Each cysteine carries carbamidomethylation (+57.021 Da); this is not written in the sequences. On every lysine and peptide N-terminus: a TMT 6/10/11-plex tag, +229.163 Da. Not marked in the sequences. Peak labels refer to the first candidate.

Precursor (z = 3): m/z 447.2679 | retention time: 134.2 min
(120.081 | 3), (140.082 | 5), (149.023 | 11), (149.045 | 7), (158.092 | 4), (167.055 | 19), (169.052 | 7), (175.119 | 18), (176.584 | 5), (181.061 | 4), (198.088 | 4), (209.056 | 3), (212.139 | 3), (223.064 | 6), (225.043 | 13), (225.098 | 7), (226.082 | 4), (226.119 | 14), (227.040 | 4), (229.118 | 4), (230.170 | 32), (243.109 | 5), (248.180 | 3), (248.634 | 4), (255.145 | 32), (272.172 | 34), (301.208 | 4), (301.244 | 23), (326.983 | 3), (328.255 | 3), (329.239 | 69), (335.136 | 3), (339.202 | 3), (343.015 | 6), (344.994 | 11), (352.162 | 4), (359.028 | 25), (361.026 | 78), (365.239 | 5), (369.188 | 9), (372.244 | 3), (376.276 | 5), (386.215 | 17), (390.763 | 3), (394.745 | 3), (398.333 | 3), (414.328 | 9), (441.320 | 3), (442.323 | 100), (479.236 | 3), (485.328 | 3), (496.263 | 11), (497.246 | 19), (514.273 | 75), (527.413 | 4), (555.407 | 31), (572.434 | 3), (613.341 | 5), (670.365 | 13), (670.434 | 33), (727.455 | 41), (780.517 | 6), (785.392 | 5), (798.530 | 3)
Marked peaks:
y1	175.12
y2	272.17
y3	386.22
y4	514.27
y5	613.34
y6	670.37
y7	785.39
b1	329.24
b2	442.32
b3	555.41
b4	670.43
b5	727.46
y1-17	158.09
y2-17	255.15
y3-17	369.19
y4-18	496.26
y4-17	497.25
a1	301.24
a2	414.33
a3	527.41
LD internal	229.12
QN internal	243.11
whole tag	230.17
Peptide matches: {"VLLDGVQNPR": "99%"}
Elemental formula: C56[13C]4H103N16[15N]O17 | Theoretical neutral mass: 1338.7822 Da | Precursor mass error: -0.3 ppm | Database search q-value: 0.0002 | Protein: Complement C3 (C3, P01024) | Location: 306-315

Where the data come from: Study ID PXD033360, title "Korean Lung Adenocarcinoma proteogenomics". The sample material stems from Homo sapiens. Sample details: material: lung tissue; clinical group: never-smoker lung adenocarcinoma without EGFR or ALK alteration; extract: tryptic peptides, high-pH reversed-phase fraction, global proteome; fraction: 10. Cleavage enzyme: trypsin. How were the spectra acquired? On Q Exactive, using HCD.